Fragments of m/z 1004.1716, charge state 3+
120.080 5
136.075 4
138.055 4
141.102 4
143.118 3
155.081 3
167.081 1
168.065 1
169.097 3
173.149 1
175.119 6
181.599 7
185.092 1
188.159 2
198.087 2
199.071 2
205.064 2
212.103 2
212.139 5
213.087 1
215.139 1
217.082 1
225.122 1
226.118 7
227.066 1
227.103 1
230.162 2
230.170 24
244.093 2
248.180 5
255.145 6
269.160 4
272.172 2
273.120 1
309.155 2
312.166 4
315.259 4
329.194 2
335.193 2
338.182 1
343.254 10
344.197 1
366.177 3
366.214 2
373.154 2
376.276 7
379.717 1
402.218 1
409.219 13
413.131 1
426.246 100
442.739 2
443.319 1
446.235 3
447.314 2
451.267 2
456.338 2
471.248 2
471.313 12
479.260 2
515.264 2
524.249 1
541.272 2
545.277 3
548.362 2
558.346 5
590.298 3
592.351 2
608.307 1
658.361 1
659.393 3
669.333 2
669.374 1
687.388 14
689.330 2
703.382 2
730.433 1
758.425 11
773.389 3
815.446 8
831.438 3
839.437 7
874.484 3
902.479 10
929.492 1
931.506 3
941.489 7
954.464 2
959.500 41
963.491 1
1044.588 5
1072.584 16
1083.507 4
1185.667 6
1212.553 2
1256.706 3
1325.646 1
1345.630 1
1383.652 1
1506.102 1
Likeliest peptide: [TMT6plex]-LQSEAGSGILAPAGM[Oxidation]GLEEDGLQDPGPR
Match confidence: firm, 99%
Modifications: a TMT 6/10/11-plex tag on the N-terminus and oxidation on M15
Molecular formula: C124[13C]4H209N34[15N]O46S
Calculated mass: 3009.4916 Da
Mass error: +0.4 ppm
Explained intensity: 76%
Cleavages seen: 21 of 27
Neutral mass: 3009.493 Da
Fragment ions: {"141.102": "int(AP-28)", "155.081": "int(PG)", "169.097": "int(AP)", "175.119": "y1", "185.092": "int(DP-28)", "199.071": "int(SE-18)", "205.064": "int(GM[Oxidation])", "213.087": "int(DP)", "217.082": "int(SE)", "226.118": "int(PAG)", "230.170": "whole tag", "244.093": "int(QD)", "255.145": "y2-17", "272.172": "y2", "273.120": "int(AGSG)", "312.166": "y3-17", "315.259": "a1", "329.194": "y3", "343.254": "b1", "373.154": "int(PAGM[Oxidation])", "409.219": "y4-17", "426.246": "y4", "443.319": "a2", "471.313": "b2", "524.249": "y5-17", "541.272": "y5", "558.346": "b3", "659.393": "a4", "669.333": "y6", "669.374": "b4-18", "687.388": "b4", "730.433": "a5", "758.425": "b5", "815.446": "b6", "839.437": "y8", "874.484": "a7", "902.479": "b7", "931.506": "a8", "941.489": "b8-18", "954.464": "y9", "959.500": "b8", "1044.588": "a9", "1072.584": "b9", "1083.507": "y10", "1185.667": "b10", "1212.553": "y11", "1256.706": "b11"}

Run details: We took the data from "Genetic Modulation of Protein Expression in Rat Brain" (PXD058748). The biological source of the sample is Rattus norvegicus. Experimental condition: material: whole brain. Proteolysis was carried out with trypsin. MS instrument: Orbitrap Fusion | fragmentation: HCD.